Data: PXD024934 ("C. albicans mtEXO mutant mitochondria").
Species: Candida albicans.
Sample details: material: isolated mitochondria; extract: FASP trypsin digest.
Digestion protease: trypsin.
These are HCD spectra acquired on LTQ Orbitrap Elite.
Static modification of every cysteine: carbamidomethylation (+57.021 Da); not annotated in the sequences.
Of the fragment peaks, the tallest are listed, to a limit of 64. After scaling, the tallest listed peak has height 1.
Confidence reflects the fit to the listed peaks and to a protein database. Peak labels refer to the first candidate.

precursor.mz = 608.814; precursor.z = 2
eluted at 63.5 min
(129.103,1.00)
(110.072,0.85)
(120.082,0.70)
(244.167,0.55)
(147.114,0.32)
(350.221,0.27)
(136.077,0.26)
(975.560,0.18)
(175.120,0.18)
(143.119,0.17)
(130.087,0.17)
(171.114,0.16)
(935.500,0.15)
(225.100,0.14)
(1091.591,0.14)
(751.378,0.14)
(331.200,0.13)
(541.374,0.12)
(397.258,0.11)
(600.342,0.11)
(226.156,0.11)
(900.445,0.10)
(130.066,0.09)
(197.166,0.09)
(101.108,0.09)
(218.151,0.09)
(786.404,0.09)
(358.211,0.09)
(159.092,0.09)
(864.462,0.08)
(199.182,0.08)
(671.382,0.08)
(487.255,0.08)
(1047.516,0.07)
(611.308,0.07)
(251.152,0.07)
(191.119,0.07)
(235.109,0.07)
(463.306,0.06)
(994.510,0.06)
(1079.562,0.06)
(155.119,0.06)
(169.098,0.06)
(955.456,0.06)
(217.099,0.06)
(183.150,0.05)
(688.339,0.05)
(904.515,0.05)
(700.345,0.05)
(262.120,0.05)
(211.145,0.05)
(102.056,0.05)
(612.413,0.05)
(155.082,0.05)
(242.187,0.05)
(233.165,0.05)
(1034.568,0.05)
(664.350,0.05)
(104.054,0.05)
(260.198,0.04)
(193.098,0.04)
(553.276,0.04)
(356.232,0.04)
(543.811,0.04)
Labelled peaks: {"147.114": "y1", "244.167": "y2", "331.200": "y3", "664.350": "y5", "1079.562": "y9", "225.100": "b2", "553.276": "b5", "700.345": "b6", "129.103": "y1-18", "130.087": "y1-17", "226.156": "y2-18", "955.456": "b8-18", "101.108": "immonium K", "110.072": "immonium H", "120.082": "immonium F", "159.092": "immonium W"}
Top candidate: HSNTIFWSPK
Conf.: 0.99
Modifications: none
Formula: C57H81N15O15
Calculated monoisotopic mass: 1215.6037 Da
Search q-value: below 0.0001
Protein match: Eukaryotic translation initiation factor 3 subunit B (PRT1, Q5AGV4)
Residues: 541-550
Residues whose order the peaks leave open: N3-I5
Apparently also in the isolation window: VAFNDALENPK/2 at m/z 609.31, with b2 171.114, y3 358.211, y4 487.255, y5 600.342, y7 786.404, y8 900.445, y9 1047.516